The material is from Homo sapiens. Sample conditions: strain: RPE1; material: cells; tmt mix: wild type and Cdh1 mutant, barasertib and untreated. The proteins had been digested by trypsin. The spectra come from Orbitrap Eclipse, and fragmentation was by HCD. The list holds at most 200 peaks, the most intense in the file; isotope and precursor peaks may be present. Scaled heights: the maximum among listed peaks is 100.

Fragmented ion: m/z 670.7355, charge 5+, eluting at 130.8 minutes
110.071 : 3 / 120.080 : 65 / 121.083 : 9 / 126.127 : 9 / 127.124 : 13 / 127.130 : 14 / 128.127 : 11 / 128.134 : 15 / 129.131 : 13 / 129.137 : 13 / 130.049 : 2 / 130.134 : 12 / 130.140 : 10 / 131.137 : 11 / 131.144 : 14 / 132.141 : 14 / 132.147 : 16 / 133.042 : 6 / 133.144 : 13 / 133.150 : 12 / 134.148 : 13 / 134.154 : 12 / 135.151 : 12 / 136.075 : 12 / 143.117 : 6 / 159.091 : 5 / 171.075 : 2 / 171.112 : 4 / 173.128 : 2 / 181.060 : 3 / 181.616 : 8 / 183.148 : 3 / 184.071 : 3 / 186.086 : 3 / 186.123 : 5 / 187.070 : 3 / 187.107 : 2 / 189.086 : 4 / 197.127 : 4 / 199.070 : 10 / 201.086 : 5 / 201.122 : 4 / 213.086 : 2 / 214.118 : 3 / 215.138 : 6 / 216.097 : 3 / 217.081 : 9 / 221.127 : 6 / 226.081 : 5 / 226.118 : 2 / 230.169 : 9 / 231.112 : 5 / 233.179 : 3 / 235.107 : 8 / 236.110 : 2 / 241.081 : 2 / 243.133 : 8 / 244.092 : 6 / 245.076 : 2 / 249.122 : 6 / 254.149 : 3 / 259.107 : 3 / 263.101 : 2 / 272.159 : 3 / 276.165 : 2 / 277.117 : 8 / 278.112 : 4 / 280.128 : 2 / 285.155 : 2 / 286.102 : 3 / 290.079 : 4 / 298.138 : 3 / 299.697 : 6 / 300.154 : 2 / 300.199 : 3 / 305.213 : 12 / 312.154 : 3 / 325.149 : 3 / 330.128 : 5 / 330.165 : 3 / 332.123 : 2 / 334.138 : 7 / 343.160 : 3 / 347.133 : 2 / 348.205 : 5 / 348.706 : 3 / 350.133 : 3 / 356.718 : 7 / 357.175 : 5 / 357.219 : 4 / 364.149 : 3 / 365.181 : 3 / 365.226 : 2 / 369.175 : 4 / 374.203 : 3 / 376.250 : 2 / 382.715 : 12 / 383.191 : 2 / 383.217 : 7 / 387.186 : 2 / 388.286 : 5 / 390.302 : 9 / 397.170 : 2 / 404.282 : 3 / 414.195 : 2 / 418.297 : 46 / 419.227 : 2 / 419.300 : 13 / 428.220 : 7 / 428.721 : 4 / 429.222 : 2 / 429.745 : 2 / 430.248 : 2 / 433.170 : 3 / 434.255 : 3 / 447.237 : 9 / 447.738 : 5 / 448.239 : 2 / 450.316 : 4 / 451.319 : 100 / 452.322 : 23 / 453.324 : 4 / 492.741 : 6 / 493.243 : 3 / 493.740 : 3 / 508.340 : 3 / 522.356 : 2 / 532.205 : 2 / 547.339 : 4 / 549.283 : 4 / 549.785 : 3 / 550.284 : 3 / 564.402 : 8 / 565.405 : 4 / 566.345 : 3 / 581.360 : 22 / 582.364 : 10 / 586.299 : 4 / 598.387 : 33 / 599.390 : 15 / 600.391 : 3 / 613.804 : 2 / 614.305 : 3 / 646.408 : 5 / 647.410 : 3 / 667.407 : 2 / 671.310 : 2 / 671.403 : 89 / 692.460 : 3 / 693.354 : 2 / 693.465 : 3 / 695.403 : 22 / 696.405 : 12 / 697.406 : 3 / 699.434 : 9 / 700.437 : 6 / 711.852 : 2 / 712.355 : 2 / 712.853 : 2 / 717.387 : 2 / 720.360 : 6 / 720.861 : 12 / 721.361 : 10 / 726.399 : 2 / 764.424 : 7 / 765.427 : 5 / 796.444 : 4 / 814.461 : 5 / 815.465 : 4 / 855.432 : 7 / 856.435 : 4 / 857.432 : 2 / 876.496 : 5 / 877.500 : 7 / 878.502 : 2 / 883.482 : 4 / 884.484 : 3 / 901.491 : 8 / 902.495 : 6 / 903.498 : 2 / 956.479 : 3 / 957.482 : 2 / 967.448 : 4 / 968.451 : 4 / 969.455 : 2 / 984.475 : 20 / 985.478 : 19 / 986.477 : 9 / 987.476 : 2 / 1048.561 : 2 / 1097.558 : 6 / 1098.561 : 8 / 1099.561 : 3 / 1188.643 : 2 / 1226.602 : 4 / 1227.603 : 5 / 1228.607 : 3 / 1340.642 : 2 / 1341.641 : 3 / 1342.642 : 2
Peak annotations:
m/z 120.080: immonium F
m/z 121.083: immonium F isotope
m/z 126.127: tag reporter
m/z 127.124: tag reporter
m/z 127.130: tag reporter
m/z 128.127: tag reporter
m/z 128.134: tag reporter
m/z 129.131: tag reporter
m/z 129.137: tag reporter
m/z 130.134: tag reporter
m/z 130.140: tag reporter
m/z 131.137: tag reporter
m/z 131.144: tag reporter
m/z 132.141: tag reporter
m/z 132.147: tag reporter
m/z 133.042: immonium C(cam)
m/z 133.144: tag reporter
m/z 133.150: tag reporter
m/z 134.148: tag reporter
m/z 134.154: tag reporter
m/z 135.151: tag reporter
m/z 136.075: immonium Y
m/z 143.117: int. VA-28
m/z 171.112: int. VA
m/z 186.123: int. NV-28
m/z 187.070: int. EG
m/z 189.086: int. TD-28
m/z 197.127: int. LT-18
m/z 199.070: int. TD-18
m/z 201.086: int. AE
m/z 214.118: int. NV
m/z 215.138: int. LT
m/z 216.097: int. EN-28
m/z 217.081: int. TD
m/z 221.127: int. TF-28
m/z 226.081: int. EN-18
m/z 231.112: int. TF-18
m/z 235.107: int. FS
m/z 236.110: int. FS isotope
m/z 243.133: int. EL
m/z 244.092: int. EN
m/z 249.122: int. TF
m/z 254.149: int. GLT-18
m/z 259.107: int. EF-18
m/z 263.101: int. DF
m/z 272.159: int. GLT
m/z 277.117: int. EF
m/z 278.112: int. YN
m/z 285.155: int. NVA
m/z 290.079: int. C(cam)E
m/z 299.697: y2(2+)
m/z 300.154: int. VAE
m/z 300.199: y2(2+) isotope
m/z 305.213: intact tag
m/z 312.154: int. LTD-18
m/z 325.149: int. ENV-18
m/z 330.165: int. LTD
m/z 332.123: int. DFS-18
m/z 334.138: int. FEG
m/z 343.160: int. ENV
m/z 350.133: int. DFS
m/z 357.175: int. LEN
m/z 364.149: int. TDF
m/z 387.186: int. GLTD
m/z 390.302: a1
m/z 414.195: int. ENVA
m/z 418.297: b1
m/z 419.300: b1 isotope
m/z 451.319: y1
m/z 452.322: y1 isotope
m/z 453.324: y1 2nd isotope
m/z 532.205: int. C(cam)ELE
m/z 581.360: b2
m/z 582.364: b2 isotope
m/z 598.387: y2
m/z 599.390: y2 isotope
m/z 600.391: y2 2nd isotope
m/z 667.407: a3
m/z 695.403: b3
m/z 696.405: b3 isotope
m/z 697.406: b3 2nd isotope
m/z 699.434: y3
m/z 700.437: y3 isotope
m/z 796.444: y4-18
m/z 814.461: y4
m/z 815.465: y4 isotope
m/z 855.432: b4
m/z 856.435: b4 isotope
m/z 857.432: b4 2nd isotope
m/z 883.482: y5-18
m/z 884.484: y5-18 isotope
m/z 901.491: y5
m/z 902.495: y5 isotope
m/z 903.498: y5 2nd isotope
m/z 956.479: a5
m/z 957.482: a5 isotope
m/z 967.448: b5-17
m/z 968.451: b5-17 isotope
m/z 969.455: b5-17 2nd isotope
m/z 984.475: b5
m/z 985.478: b5 isotope
m/z 986.477: b5 2nd isotope
m/z 987.476: b5 3rd isotope
m/z 1048.561: y6
m/z 1097.558: b6
m/z 1098.561: b6 isotope
m/z 1099.561: b6 2nd isotope
m/z 1226.602: b7
m/z 1227.603: b7 isotope
m/z 1228.607: b7 2nd isotope
m/z 1340.642: b8
m/z 1341.641: b8 isotope
m/z 1342.642: b8 2nd isotope
Best match: (tmtpro)-IYNC(cam)ELENVAEFEGLTDFSDTFK(tmtpro), 99%
Mods: a TMTpro tag on the N-terminus, carbamidomethylation on C4 and a TMTpro tag on K23
Matched intensity: 70%
Bond coverage: 14 of 22
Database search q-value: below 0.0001
Protein's organism: Homo sapiens
Neutral mass: 3348.641 Da